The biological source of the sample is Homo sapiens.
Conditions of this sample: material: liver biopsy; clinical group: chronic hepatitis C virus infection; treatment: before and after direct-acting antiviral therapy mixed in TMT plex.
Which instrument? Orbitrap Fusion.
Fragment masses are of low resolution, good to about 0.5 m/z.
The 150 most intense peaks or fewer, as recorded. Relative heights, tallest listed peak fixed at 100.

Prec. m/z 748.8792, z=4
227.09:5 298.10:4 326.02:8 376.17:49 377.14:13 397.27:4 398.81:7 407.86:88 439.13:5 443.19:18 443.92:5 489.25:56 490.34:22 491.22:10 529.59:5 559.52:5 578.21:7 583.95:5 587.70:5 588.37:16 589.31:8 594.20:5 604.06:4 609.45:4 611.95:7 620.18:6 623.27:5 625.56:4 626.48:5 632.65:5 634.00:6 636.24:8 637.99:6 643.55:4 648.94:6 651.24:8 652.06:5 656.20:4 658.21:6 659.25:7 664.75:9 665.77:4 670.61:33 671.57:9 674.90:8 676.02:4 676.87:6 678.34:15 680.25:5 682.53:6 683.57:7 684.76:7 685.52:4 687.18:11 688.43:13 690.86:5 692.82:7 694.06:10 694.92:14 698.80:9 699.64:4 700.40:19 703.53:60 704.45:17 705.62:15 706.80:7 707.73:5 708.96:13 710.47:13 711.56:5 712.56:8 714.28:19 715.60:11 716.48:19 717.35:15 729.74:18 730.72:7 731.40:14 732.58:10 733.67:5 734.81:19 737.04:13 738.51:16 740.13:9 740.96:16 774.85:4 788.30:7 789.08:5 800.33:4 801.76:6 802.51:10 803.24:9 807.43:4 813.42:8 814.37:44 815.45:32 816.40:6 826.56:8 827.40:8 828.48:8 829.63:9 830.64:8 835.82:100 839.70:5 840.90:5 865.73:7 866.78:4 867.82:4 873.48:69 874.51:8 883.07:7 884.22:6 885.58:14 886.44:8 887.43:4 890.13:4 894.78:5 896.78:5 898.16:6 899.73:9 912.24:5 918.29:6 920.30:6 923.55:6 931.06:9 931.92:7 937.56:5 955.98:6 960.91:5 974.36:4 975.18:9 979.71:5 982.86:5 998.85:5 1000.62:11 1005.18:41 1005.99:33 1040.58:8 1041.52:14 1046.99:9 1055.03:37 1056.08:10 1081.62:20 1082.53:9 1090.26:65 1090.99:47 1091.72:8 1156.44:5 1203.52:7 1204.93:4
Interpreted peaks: none
What it could be: no reliable match